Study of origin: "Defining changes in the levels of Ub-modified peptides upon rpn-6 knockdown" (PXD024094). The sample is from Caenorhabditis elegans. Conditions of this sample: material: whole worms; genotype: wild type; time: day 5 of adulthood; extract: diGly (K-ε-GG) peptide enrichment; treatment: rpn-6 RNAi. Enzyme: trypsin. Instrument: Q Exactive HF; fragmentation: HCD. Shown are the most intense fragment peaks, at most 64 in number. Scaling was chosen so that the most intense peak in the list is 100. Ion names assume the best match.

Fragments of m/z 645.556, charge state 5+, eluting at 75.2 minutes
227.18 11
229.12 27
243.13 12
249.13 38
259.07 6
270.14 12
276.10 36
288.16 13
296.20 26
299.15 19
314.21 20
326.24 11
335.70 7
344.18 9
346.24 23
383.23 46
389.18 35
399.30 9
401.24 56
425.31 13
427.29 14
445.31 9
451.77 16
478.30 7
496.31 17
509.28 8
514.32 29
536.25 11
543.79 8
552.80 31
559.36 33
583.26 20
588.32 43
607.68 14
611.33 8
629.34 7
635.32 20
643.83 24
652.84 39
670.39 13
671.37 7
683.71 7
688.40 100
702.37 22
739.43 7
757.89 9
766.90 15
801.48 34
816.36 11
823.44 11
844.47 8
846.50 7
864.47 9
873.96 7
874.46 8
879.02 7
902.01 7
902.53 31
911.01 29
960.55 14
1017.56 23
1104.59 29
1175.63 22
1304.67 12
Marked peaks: 688.40 -> y6, 588.32 -> y11 2+, 652.84 -> y12 2+, 276.10 -> b2, 389.18 -> b3, 801.48 -> y7, 559.36 -> y5, 552.80 -> y10 2+, 902.53 -> y8, 911.01 -> b16 2+, 1104.59 -> y10, 229.12 -> internal EV, 643.83 -> y12-H2O 2+, 346.24 -> y3, 1017.56 -> y9, 1175.63 -> y11, 702.37 -> y13 2+, 635.32 -> b5, 451.77 -> y8 2+, 766.90 -> y14 2+, 960.55 -> b17 2+, 607.68 -> b16 3+, 670.39 -> y6-H2O, 243.13 -> internal LE, 1304.67 -> y12, 536.25 -> b4, 823.44 -> y15 2+, 757.89 -> y14-H2O 2+, 445.31 -> y4, 864.47 -> b7, 344.18 -> internal TLE, 874.46 -> y16 2+ 13C, 509.28 -> y9 2+, 543.79 -> y10-H2O 2+, 846.50 -> b15 2+, 683.71 -> b18 3+, 739.43 -> b13 2+, 671.37 -> y6-NH3, 902.01 -> b16-H2O 2+, 873.96 -> y16 2+, 335.70 -> y6-H2O 2+, 259.07 -> b2-NH3
Top candidate: M(ox)QIFVKTLTGKTITLEVEASDTIENVKAK (0.99)
Mods: oxidation on M1 | Monoisotopic mass: 3222.7421 Da | Cleavages seen: 19 of 28 | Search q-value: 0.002 | Stretches of unproven order: M1-Q2, K6-T7, L8-I13, K27-K29